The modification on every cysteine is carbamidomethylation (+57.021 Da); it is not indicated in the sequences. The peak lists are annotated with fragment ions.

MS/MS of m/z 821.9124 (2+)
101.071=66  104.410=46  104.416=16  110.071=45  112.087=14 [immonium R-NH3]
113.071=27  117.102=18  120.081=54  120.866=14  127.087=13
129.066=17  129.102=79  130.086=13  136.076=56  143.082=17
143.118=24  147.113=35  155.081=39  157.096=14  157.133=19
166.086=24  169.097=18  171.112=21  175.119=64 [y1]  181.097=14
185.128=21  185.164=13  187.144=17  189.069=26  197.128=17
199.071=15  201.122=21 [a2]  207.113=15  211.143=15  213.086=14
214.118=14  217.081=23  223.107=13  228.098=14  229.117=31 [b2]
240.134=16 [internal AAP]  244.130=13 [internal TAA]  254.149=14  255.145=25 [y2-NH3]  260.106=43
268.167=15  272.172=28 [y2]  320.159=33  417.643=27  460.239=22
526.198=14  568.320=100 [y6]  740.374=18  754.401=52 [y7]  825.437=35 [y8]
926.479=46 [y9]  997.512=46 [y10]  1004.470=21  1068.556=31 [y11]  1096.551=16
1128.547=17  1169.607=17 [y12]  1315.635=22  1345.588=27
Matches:
1) IDTGSTAATAWPGAAPR (99%)
Modified residues: none
Chemical formula: C71H111N21O24
Mass error: -0.5 ppm
Share of listed intensity explained: 31%
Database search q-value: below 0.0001
Organism: Bordetella bronchiseptica
Residues whose order the peaks leave open: I1-D2, T3-S5, P12-A15

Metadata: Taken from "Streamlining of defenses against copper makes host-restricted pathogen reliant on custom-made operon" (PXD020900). Species sampled: Bordetella bronchiseptica. Experimental condition: material: cells; medium: Stainer-Scholte medium. The enzyme used for digestion was trypsin. Instrument of acquisition: Q Exactive.